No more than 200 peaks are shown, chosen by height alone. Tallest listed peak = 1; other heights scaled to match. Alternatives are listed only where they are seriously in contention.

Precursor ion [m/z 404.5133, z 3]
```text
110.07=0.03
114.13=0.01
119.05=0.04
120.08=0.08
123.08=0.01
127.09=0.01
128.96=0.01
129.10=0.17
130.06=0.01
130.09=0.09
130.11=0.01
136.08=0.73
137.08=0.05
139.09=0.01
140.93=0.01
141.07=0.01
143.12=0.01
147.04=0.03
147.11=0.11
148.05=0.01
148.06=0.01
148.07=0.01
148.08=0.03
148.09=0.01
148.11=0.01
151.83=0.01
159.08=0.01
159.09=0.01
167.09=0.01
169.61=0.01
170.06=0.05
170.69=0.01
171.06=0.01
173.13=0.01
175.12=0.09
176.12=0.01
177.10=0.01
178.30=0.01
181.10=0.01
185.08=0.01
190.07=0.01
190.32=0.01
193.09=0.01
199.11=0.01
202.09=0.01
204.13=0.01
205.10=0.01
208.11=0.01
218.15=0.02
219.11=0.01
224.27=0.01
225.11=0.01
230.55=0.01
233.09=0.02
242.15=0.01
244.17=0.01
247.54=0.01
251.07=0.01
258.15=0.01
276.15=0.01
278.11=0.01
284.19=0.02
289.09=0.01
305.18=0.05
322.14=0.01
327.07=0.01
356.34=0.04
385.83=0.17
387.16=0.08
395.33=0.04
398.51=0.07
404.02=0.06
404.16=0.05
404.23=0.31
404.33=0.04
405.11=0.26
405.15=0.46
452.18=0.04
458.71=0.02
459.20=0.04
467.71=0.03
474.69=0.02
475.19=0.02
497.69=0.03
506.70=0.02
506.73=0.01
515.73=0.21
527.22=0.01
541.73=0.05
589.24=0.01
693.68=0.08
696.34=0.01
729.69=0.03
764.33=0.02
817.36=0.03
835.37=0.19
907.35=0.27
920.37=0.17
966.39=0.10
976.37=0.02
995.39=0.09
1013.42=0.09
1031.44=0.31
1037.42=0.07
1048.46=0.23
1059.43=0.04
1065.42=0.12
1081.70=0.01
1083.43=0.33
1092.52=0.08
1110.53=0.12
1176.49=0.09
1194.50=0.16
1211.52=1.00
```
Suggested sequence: YNYLSLDSAK and a calcium ion in place of two protons (+37.947 Da), position not fixed by the fragments (90%)
Protein match: Unconventional myosin-Ib (MYO1B, O43795) | Location: 232-241 | Taxon: Homo sapiens | Observed mass: 1210.518 Da
What each peak is: {"1211.52": "p", "136.08": "imm. Y", "1031.44": "y9-NH3", "907.35": "b7", "1048.46": "y9", "515.73": "y9-H2O++", "129.10": "y1-H2O", "1065.42": "b9", "147.11": "y1", "130.09": "y1-NH3", "398.51": "p-H2O+++", "1037.42": "a9", "137.08": "imm. Y 13C", "305.18": "y3", "459.20": "y8-NH3++", "467.71": "y8++", "458.71": "y8-H2O++", "976.37": "b8-H2O", "218.15": "y2", "278.11": "b2", "130.11": "y1-H2O 13C"}

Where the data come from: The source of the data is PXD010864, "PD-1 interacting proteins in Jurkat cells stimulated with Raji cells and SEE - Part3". Sample origin: Homo sapiens. Experimental condition: strain: Jurkat T cells with Raji B cells; material: cell lysate; extract: Strep-Tactin affinity purification of PD-1 complexes. Proteins were cut into peptides with trypsin. These spectra were measured on Orbitrap Fusion Lumos. Fragment m/z values are singly charged equivalents where a charge could be assigned, and as recorded otherwise.